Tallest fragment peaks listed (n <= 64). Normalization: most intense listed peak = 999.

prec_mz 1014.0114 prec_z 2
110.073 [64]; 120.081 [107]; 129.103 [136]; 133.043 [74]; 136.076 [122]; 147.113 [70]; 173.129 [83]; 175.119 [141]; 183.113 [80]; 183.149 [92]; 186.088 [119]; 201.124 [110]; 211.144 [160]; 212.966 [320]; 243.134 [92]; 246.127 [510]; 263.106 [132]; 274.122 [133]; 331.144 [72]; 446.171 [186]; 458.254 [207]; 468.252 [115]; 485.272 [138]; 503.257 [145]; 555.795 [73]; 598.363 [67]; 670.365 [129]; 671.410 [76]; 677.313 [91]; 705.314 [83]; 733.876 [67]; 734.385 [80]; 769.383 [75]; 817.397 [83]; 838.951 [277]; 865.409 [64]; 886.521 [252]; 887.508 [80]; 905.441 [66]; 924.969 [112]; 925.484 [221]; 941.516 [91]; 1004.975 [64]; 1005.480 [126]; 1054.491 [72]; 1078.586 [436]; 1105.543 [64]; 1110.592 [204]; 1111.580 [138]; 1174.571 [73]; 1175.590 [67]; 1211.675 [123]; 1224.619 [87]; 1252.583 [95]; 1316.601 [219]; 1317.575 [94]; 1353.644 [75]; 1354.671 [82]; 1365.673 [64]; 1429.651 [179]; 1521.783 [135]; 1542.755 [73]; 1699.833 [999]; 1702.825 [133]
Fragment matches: 263.106 y2, 1316.601 y14, 1429.651 y15, 1542.755 y16, 201.124 b2, 485.272 b5, 598.363 b6, 905.441 y19-NH3²⁺, 183.113 b2-H2O, 468.252 b5-NH3, 173.129 a2, 1005.480 p-NH3²⁺, 136.076 Imm-Y
Likeliest peptide: SLANVILGGYGTSSTGTGKP(+15.99)M, 0.55

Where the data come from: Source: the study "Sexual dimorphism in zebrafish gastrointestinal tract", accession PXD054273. Organism: Danio rerio. The protein sample was treated with trypsin for digestion. The peptide ions were fragmented by HCD; the mass spectrometer was Q Exactive HF.